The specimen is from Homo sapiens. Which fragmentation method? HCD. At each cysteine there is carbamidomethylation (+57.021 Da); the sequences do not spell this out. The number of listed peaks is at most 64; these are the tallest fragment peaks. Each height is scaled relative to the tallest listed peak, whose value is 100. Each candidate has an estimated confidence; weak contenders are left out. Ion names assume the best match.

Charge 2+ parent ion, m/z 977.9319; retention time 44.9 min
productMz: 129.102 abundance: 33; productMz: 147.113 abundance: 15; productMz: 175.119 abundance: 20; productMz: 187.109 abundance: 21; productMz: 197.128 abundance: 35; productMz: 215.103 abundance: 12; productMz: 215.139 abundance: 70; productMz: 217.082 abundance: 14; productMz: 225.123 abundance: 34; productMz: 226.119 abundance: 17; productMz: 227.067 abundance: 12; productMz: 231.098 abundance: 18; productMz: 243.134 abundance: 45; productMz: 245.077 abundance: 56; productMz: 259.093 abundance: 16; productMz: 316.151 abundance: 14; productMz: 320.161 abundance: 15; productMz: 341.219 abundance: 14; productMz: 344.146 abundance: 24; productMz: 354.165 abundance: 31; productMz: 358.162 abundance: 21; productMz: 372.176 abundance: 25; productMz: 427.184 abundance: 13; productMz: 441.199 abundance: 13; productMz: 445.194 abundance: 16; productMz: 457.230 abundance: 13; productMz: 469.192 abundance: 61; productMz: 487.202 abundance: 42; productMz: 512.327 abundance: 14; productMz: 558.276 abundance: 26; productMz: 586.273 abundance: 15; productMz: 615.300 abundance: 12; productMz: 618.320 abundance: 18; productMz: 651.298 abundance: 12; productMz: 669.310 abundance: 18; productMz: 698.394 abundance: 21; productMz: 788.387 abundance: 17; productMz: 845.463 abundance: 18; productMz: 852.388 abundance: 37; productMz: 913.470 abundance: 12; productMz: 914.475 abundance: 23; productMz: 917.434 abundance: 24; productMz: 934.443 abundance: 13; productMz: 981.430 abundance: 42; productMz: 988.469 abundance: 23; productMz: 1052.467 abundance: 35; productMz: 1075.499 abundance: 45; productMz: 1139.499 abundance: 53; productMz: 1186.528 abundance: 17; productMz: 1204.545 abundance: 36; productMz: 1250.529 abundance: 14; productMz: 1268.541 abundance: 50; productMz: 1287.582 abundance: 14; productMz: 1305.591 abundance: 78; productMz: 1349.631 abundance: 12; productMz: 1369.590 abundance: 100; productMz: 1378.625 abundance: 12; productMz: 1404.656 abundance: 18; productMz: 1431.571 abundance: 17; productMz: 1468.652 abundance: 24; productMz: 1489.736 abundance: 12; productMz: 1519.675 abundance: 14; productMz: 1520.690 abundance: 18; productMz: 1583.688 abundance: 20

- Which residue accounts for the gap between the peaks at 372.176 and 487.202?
  Peak-to-peak difference 115.026; matches aspartate (D), residue mass 115.027.

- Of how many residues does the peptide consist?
  Residues: 17.

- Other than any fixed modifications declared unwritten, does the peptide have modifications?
  The answer is yes: oxidation on M12.

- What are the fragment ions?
  1369.590 y12, 1305.591 y12-CH4SO, 215.139 a2, 469.192 b4-H2O, 245.077 internal ED, 1139.499 y10, 1268.541 y11, 1075.499 y10-CH4SO, 243.134 b2, 981.430 y8, 487.202 b4, 852.388 y7, 1204.545 y11-CH4SO, 1052.467 y9, 225.123 b2-H2O, 354.165 b3-H2O, 558.276 a5, 372.176 b3, 1468.652 y13, 344.146 internal EDV, 917.434 y8-CH4SO, 988.469 y9-CH4SO, 187.109 internal DV-CO, 358.162 internal LED, 1583.688 y14, 231.098 internal TE, 1404.656 y13-CH4SO, 618.320 y5, 669.310 b6-H2O, 788.387 y7-CH4SO, 445.194 internal EDVT, 586.273 b5, 217.082 internal ES, 316.151 internal DVT, 1250.529 y11-H2O, 457.230 internal LEDV, 227.067 internal ED-H2O, 215.103 internal DV

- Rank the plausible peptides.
  ELEDVTESAESM(ox)NREVT (0.99)

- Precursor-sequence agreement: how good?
  The m/z calculates to 977.9309, so the error is +1.0 ppm.

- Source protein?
  Myosin-14 (MYH14, Q7Z406), residues 1923 to 1939.

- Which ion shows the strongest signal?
  The m/z 1369.590 peak is y12, meaning the last 12 residues (TESAESMNREVT), charge 1+.

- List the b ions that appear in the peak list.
  b2, b3, b4 and b5.